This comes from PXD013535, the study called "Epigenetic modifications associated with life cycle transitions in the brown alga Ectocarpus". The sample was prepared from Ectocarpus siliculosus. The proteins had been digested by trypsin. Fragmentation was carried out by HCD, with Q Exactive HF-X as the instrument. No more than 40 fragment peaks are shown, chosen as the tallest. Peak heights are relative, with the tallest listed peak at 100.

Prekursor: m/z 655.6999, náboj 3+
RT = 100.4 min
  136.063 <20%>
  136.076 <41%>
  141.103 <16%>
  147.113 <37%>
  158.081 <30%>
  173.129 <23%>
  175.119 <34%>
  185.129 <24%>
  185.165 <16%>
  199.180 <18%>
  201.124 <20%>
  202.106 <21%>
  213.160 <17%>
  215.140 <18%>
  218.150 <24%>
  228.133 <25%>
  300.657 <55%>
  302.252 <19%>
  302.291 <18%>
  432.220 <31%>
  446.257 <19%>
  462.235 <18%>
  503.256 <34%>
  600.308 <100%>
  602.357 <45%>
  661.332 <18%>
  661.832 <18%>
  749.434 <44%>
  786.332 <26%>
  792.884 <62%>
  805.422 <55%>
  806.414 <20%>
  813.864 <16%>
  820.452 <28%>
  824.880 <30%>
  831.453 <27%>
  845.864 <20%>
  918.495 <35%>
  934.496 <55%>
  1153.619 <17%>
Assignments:
y1	147.113
y2	218.150
y4	446.257
y6	602.357
y7	749.434
y8	820.452
y9	934.496
b4	462.235
b7	805.422
b8	918.495
y2-NH3	201.124
Putative peptide: ADKFPFVILNAFGVLDAK
P(correct): 99%
Molecular formula: C95H145N21O24
Monoisotopic mass: 1964.0771 Da
Mass error: +0.4 ppm
Matched intensity: 32%
Backbone bonds with an ion: 10 of 17
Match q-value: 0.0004
Protein match: Dihydroflavonol-4-reductase (Esi_0017_0193, D7FMQ6)
Organism: Ectocarpus siliculosus
Observed mass: 1964.078 Da
Order taken from the database: A1-F4, P5-V7, G13-V14, L15-D16